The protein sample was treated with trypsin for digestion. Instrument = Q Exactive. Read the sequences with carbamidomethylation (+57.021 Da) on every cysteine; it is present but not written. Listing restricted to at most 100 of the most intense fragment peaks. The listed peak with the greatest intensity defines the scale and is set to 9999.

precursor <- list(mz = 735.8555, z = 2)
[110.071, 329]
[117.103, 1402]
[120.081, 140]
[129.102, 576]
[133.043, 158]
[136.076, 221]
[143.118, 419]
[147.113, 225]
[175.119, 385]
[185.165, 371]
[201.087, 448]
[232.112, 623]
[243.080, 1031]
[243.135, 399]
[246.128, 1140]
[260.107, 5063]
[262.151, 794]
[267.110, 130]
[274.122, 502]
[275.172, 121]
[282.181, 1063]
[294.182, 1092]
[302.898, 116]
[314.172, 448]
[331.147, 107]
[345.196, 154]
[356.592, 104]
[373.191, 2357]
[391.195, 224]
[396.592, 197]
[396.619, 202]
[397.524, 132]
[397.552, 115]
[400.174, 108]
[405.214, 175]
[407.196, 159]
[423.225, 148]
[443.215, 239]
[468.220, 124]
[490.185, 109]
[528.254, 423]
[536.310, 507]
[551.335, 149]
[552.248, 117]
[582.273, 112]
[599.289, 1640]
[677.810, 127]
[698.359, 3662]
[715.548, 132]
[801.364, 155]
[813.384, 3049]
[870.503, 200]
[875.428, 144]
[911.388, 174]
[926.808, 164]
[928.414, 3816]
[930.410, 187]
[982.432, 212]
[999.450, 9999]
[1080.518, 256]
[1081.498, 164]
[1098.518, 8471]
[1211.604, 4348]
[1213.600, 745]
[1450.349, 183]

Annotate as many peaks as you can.
immonium H = 110.07 | immonium C(cam) = 133.04 | y1 = 175.12 | a2 = 232.11 | internal CI-CO = 246.13 | b2 = 260.11 | y2 = 262.15 | internal HE = 267.11 | internal CI = 274.12 | a3 = 345.20 | b3 = 373.19 | y3 = 391.20 | y7(2+) = 407.20 | y4 = 528.25 | y5 = 599.29 | y12-NH3(2+) = 677.81 | y6 = 698.36 | y7 = 813.38 | y8-NH3 = 911.39 | y8 = 928.41 | y9-NH3 = 982.43 | y9 = 999.45 | b10 = 1080.52 | y10-NH3 = 1081.50 | y10 = 1098.52 | y11 = 1211.60

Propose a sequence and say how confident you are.
VCIVADDVAHESR (almost certain)

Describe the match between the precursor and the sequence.
The calculated m/z is 735.8539, so the error is +2.2 ppm.

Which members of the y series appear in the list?
y1, y2, y3, y4, y5, y6, y7, y8, y9, y10 and y11.

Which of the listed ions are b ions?
b2, b3 and b10.

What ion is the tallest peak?
m/z 999.450 is assigned as y9, that is, the last 9 residues (ADDVAHESR), charge 1+.